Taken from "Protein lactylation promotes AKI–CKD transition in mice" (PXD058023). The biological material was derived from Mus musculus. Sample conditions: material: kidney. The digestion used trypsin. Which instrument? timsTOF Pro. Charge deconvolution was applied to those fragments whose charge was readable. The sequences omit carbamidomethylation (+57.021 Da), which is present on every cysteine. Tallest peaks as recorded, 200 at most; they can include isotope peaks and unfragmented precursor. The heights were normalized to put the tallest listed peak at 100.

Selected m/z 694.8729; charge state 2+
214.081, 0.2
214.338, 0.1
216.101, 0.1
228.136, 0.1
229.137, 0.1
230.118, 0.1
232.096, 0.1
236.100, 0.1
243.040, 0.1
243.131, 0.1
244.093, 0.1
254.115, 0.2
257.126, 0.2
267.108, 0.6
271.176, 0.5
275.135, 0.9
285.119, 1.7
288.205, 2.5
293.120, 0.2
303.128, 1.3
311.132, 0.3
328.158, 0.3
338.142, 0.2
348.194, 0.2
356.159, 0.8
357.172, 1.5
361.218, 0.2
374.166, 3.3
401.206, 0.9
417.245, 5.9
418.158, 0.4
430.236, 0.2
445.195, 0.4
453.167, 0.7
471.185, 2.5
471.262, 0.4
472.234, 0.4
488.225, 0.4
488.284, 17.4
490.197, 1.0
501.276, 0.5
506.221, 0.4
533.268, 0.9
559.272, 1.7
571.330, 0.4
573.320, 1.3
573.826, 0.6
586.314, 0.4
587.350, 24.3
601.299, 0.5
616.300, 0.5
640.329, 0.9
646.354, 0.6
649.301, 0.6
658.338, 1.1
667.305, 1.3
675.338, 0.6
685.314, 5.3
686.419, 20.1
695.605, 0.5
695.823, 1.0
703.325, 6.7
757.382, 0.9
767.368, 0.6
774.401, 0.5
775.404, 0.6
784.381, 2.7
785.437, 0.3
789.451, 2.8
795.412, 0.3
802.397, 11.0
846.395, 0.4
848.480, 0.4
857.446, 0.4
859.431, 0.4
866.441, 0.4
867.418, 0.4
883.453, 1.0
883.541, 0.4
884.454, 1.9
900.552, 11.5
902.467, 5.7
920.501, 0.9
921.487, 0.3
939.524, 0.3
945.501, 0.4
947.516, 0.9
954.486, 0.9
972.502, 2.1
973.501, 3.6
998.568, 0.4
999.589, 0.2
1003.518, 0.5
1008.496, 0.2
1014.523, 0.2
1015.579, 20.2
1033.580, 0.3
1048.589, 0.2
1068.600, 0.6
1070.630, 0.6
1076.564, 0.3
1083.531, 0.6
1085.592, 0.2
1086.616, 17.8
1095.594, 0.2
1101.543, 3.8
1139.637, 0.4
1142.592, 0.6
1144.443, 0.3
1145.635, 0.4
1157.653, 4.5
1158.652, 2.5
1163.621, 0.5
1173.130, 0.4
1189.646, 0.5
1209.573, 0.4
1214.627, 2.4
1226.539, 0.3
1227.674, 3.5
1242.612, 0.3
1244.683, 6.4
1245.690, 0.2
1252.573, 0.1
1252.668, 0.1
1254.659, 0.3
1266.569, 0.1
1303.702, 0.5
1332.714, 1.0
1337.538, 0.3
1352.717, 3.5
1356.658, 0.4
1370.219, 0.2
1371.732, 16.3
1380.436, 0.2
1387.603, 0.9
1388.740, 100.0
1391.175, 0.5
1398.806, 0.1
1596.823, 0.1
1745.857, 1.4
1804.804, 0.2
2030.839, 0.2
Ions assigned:
  1388.740 prec
  587.350 y(5)
  1015.579 y(8)
  686.419 y(6)
  1086.616 y(9)
  488.284 y(4)
  900.552 y(7)
  802.397 b(8)
  703.325 b(7)
  1244.683 y(11)
  417.245 y(3)
  685.314 b(7)-H2O
  1157.653 y(10)
  1101.543 b(11)
  374.166 b(5)
  784.381 b(8)-H2O
  1158.652 y(10) isotope
  471.185 b(6)-H2O
  288.205 y(2)
  1214.627 b(12)
  972.502 b(10)
  285.119 b(4)-H2O
  303.128 b(4)
  883.453 b(9)-H2O
  275.135 a(4)
  401.206 internal-ADK[hydroxyisobutyryl]
  954.486 b(10)-H2O
  356.159 b(5)-H2O
  1083.531 b(11)-H2O
  1068.600 y(9)-H2O
  774.401 a(8)
  271.176 y(2)-NH3
  1139.637 y(10)-H2O
  471.262 y(4)-NH3
  1245.690 y(11) isotope
  214.081 b(3)-H2O
  232.096 b(3)
Interpretation: GSSAADK[hydroxyisobutyryl]VVAEIR, fairly high
Elemental formula: C58H101N17O22
Precursor mass error: +0.4 ppm
Bonds covered: 11 of 12
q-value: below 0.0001
From protein: Peroxisomal multifunctional enzyme type 2 (Hsd17b4, P51660)
Organism: Mus musculus
Measured neutral mass: 1387.731 Da
Residues the ladder does not order: G1-S2